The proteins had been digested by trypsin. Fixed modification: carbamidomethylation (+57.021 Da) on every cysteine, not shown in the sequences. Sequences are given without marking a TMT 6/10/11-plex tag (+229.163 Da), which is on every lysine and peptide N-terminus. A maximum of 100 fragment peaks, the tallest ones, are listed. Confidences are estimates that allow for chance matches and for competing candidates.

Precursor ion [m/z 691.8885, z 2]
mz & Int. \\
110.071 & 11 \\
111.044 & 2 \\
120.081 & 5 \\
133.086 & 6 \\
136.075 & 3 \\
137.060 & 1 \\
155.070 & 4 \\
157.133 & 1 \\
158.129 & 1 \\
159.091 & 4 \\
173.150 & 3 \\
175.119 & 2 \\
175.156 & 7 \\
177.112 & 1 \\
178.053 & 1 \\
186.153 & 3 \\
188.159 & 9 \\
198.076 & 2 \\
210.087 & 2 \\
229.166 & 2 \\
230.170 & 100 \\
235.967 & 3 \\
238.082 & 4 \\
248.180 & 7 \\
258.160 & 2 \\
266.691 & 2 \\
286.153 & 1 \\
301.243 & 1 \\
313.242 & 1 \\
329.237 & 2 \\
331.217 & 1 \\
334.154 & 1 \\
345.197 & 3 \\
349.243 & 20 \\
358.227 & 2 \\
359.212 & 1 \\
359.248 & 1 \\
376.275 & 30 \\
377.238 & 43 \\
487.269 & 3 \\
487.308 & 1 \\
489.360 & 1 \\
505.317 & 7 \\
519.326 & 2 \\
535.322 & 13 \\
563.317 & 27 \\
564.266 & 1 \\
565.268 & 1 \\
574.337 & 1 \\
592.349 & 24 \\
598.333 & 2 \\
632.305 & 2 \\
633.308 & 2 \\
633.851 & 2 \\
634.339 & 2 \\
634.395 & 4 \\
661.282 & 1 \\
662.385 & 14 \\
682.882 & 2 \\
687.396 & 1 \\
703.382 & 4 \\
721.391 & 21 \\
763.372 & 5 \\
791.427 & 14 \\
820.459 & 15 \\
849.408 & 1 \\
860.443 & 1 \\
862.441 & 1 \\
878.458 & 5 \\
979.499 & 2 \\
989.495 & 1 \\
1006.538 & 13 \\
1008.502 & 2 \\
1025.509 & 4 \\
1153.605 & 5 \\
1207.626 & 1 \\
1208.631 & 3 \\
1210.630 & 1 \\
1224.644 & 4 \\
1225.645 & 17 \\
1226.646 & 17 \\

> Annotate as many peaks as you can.
imm. F at 120.081 | imm. W at 159.091 | tag ion at 230.170 | int. WV-CO at 258.160 | int. WV at 286.153 | a1 at 349.243 | y1-NH3 at 359.248 | y1 at 376.275 | b1 at 377.238 | y2-H2O at 487.308 | y2 at 505.317 | a2 at 535.322 | b2 at 563.317 | y3-H2O at 574.337 | y3 at 592.349 | a3 at 634.395 | b3 at 662.385 | prec-H2O^2 at 682.882 | y4-H2O at 703.382 | y4 at 721.391 | b4 at 791.427 | y5 at 820.459 | b5-H2O at 860.443 | b5 at 878.458 | b6-H2O at 989.495 | y6 at 1006.538

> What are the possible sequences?
FWVESEK (0.99)

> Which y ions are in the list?
y1, y2, y3, y4, y5 and y6.

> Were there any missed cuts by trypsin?
Missed cleavages: none.

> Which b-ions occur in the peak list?
b1, b2, b3, b4 and b5.

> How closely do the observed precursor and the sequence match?
The error is -1.7 ppm, given a calculated m/z of 691.8896.